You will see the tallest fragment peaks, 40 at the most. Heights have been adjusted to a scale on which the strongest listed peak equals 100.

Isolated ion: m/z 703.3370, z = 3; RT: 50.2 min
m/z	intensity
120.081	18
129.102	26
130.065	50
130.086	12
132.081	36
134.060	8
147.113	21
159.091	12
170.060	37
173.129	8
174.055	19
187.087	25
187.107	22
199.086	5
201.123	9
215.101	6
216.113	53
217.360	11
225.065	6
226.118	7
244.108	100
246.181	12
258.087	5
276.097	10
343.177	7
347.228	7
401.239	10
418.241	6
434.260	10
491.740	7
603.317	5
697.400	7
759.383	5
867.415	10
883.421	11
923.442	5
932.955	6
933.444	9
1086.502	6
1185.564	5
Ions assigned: no ion series assigned
Plausible peptides: no peptide assigned
Measured neutral mass: 2106.989 Da

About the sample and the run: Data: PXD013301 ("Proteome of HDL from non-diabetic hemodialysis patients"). The analysed material came from Homo sapiens. The study characterises the protein composition of HDL particles isolated from plasma of non-diabetic hemodialysis patients and compares it with HDL from healthy potential kidney donors. Label-free quantification identifies HDL proteins that are more or less abundant in hemodialysis patients. Experimental condition: material: HDL from plasma; clinical group: healthy control (potential kidney donor). Enzyme used for proteolysis: trypsin. The spectra were recorded on Q Exactive.